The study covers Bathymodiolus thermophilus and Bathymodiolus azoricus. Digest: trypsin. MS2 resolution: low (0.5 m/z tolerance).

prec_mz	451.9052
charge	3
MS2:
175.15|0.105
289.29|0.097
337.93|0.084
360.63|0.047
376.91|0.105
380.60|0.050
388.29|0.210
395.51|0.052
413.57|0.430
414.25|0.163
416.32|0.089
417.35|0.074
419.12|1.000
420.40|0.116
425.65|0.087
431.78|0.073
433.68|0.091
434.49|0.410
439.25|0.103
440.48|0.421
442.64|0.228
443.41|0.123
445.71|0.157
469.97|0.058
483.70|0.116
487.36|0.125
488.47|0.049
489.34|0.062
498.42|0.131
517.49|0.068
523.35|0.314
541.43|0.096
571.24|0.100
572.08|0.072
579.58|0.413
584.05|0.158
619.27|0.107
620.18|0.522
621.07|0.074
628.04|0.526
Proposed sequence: VPNTNHGFVVGGR (99%)
Modifications: none | Molecular formula: C59H92N20O17 | Theoretical neutral mass: 1352.6949 Da | Precursor mass error: -0.9 ppm | Matched intensity: 42% | Cleavages seen: 7 of 12 | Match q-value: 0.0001 | Order not fixed by the main ion series: N3-G7
Matched peaks: y12 3+ at 419.12, y12 2+ at 628.04, y11 2+ at 579.58, b8 2+ at 434.49, y4 at 388.29, y5 at 487.36, b9 2+ at 483.70, y1 at 175.15, y3 at 289.29, y5 iso1 at 488.47, b7 2+ at 360.63